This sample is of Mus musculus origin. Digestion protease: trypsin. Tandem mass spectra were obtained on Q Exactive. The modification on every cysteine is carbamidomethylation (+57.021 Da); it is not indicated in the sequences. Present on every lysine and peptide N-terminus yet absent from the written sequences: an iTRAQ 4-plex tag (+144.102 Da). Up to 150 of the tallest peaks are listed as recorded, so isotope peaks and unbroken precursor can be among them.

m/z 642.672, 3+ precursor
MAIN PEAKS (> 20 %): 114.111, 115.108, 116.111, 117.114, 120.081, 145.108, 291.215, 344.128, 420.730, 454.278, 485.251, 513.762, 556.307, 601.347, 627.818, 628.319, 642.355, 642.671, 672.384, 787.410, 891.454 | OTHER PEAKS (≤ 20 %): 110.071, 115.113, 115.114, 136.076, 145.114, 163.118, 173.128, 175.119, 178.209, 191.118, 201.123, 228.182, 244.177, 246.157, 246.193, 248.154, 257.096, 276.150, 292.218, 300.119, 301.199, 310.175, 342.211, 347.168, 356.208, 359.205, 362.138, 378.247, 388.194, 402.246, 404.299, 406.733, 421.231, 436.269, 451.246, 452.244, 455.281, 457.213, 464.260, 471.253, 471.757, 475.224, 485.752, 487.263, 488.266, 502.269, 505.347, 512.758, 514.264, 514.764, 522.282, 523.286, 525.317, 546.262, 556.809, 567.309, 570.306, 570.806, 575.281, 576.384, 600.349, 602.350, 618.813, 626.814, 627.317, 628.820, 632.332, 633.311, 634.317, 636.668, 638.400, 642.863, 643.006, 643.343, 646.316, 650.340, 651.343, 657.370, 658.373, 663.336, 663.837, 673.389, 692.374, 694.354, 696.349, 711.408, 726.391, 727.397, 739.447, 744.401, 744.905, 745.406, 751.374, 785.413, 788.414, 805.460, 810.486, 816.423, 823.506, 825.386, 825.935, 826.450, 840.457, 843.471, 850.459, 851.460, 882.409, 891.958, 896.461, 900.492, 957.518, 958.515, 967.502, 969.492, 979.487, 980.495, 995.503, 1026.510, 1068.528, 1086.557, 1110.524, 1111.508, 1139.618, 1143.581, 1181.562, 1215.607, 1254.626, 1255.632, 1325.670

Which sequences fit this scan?
1) MYKEEGLN[+0.9840]AFYK | firm, 99%

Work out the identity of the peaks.
291.215 [y1], 454.278 [y2], 601.347 [y3], 672.384 [y4], 787.410 [y5], 900.492 [y6], 957.518 [y7], 1086.557 [y8], 1215.607 [y9], 744.401 [y10++], 825.935 [y11++], 276.150 [b1], 711.408 [b3], 356.208 [b3++], 840.457 [b4], 420.730 [b4++], 969.492 [b5], 485.251 [b5++], 1026.510 [b6], 513.762 [b6++], 570.306 [b7++], 1254.626 [b8], 627.818 [b8++], 1325.670 [b9], 663.336 [b9++], 436.269 [y2-H2O], 618.813 [b8-H2O++], 248.154 [a1], 636.668 [parent-H2O+++], 642.671 [parent+++], 402.246 [KE internal], 694.354 [YKEE internal], 120.081 [immonium F], 136.076 [immonium Y], 145.108 [tag ion], 114.111 [reporter], 115.108 [reporter], 115.113 [reporter], 115.114 [reporter], 116.111 [reporter], 117.114 [reporter], 292.218 [y1 isotope], 421.231 [b4++ isotope], 455.281 [y2 isotope], 485.752 [b5++ isotope], 514.264 [b6++ isotope], 514.764 [b6++ 2nd isotope], 570.806 [b7++ isotope], 602.350 [y3 isotope], 628.319 [b8++ isotope], 628.820 [b8++ 2nd isotope], 643.006 [parent+++ isotope], 643.343 [parent+++ 2nd isotope], 663.837 [b9++ isotope], 673.389 [y4 isotope], 744.905 [y10++ isotope], 745.406 [y10++ 2nd isotope], 788.414 [y5 isotope], 958.515 [y7 isotope], 1255.632 [b8 isotope]